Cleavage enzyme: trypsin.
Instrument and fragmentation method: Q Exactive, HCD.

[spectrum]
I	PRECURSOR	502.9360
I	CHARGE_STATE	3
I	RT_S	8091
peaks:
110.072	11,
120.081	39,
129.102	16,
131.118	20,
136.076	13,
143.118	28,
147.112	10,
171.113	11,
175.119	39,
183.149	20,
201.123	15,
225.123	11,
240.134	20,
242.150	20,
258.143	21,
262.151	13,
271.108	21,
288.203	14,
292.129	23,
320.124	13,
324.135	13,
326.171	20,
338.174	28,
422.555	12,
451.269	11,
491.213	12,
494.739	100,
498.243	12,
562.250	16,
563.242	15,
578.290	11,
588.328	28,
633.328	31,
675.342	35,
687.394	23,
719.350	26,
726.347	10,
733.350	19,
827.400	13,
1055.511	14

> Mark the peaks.
  175.119 y1
  498.243 y4
  726.347 y6
  827.400 y7
  1055.511 y9
  633.328 y11 2+
  422.555 y11 3+
  242.150 b2
  225.123 b2-NH3
  110.072 Imm-H

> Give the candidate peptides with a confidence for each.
{"LQPLDLTIDHGER": 0.99}